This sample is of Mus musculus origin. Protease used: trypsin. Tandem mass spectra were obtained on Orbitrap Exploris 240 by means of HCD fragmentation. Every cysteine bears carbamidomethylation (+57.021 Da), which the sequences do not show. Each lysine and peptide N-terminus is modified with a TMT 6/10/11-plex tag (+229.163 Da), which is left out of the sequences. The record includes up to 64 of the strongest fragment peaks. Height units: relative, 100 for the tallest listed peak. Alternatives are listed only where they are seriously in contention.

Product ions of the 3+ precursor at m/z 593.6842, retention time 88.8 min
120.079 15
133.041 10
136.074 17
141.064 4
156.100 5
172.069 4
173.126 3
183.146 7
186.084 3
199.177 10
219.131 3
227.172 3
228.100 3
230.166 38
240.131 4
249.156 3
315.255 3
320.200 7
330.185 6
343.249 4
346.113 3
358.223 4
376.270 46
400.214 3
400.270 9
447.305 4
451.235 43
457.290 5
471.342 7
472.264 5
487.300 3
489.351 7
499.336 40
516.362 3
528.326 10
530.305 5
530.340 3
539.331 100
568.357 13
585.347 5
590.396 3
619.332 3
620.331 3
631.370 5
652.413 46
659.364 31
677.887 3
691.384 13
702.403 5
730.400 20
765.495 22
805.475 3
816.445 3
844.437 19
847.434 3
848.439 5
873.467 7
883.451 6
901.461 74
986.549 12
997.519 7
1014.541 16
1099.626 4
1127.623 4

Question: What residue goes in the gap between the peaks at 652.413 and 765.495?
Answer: The distance between the peaks is 113.082, which fits the residue mass of leucine or isoleucine (L/I), 113.084.

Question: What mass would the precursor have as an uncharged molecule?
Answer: The m/z less the proton mass (1.00728), all multiplied by 3, is 1778.031 Da.

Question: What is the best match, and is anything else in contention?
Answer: LGVCANGLLIYK
Match confidence: high

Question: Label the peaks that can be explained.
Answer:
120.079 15 unassigned
133.041 10 C(cam) immonium
136.074 17 Y immonium
141.064 4 unassigned
156.100 5 unassigned
172.069 4 NG internal
173.126 3 unassigned
183.146 7 unassigned
186.084 3 AN internal
199.177 10 LL-CO internal
219.131 3 unassigned
227.172 3 LL internal
228.100 3 unassigned
230.166 38 cleaved tag
240.131 4 unassigned
249.156 3 unassigned
315.255 3 a1+
320.200 7 unassigned
330.185 6 unassigned
343.249 4 b1+
346.113 3 CAN internal
358.223 4 unassigned
376.270 46 y1+
400.214 3 unassigned
400.270 9 b2+
447.305 4 unassigned
451.235 43 unassigned
457.290 5 unassigned
471.342 7 a3+
472.264 5 unassigned
487.300 3 unassigned
489.351 7 unassigned
499.336 40 b3+
516.362 3 unassigned
528.326 10 unassigned
530.305 5 unassigned
530.340 3 unassigned
539.331 100 y2+
568.357 13 unassigned
585.347 5 unassigned
590.396 3 unassigned
619.332 3 unassigned
620.331 3 unassigned
631.370 5 a4+
652.413 46 y3+
659.364 31 b4+
677.887 3 unassigned
691.384 13 unassigned
702.403 5 a5+
730.400 20 b5+
765.495 22 y4+
805.475 3 unassigned
816.445 3 a6+
844.437 19 b6+
847.434 3 unassigned
848.439 5 unassigned
873.467 7 a7+
883.451 6 b7-H2O+
901.461 74 b7+
986.549 12 a8+
997.519 7 b8-NH3+
1014.541 16 b8+
1099.626 4 a9+
1127.623 4 b9+

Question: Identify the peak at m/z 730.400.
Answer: That peak, m/z 730.400, is b5+: the first 5 residues (LGVCA), charge 1+.

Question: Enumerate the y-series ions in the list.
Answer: y1, y2, y3 and y4.

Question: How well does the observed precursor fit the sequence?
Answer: The theoretical m/z is 593.6916, which gives an error of -12.5 ppm.

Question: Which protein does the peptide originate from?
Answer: Band 4.1-like protein 2 (Epb41l2, O70318), residues 414 to 425.